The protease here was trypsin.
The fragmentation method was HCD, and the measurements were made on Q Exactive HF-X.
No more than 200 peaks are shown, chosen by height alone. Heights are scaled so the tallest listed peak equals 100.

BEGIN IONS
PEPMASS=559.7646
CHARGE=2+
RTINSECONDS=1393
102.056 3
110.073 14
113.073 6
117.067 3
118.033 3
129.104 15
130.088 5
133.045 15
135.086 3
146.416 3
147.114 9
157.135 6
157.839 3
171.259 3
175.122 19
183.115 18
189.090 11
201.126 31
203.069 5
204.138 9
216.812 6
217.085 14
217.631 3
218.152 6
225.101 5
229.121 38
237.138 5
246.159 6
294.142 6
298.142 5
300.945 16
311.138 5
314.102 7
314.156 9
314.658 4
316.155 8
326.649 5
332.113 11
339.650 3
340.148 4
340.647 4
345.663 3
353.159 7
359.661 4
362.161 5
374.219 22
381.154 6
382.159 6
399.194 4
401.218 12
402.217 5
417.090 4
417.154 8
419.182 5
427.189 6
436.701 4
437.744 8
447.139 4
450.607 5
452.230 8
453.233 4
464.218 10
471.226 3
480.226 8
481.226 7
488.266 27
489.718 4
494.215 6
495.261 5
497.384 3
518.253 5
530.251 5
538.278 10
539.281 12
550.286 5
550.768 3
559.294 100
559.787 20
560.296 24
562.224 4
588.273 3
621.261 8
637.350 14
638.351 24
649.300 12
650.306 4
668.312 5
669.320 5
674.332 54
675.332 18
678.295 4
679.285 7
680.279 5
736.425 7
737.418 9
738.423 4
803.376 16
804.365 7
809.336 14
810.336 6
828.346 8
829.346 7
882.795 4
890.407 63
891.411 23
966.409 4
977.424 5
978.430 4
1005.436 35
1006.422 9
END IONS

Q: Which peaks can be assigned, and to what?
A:
- y1 +R, 175.122
- y2 +A, 246.159
- y4 +GA, 374.219
- y5 +N, 488.266
- y7 +DA, 674.332
- y8 +E, 803.376
- y9 +S, 890.407
- y10 +D, 1005.436
- b2 +LD, 229.121
- b3 +S, 316.155
- y9-H2O²⁺, 436.701
- y10-H2O²⁺, 494.215
- b3-H2O, 298.142
- b4-H2O, 427.189
- a2, 201.126
- DSE-H2O internal, 314.102
- DSE internal, 332.113
- DSED internal, 447.139
- immonium E, 102.056
- y7 M+1, 675.332
- y9 M+1, 891.411

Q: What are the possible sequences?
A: LDSEDANGAAR
ID confidence: 0.99
Other possibilities: n/a

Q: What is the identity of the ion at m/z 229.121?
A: m/z 229.121 = b2; the first 2 residues (LD), charge 1+.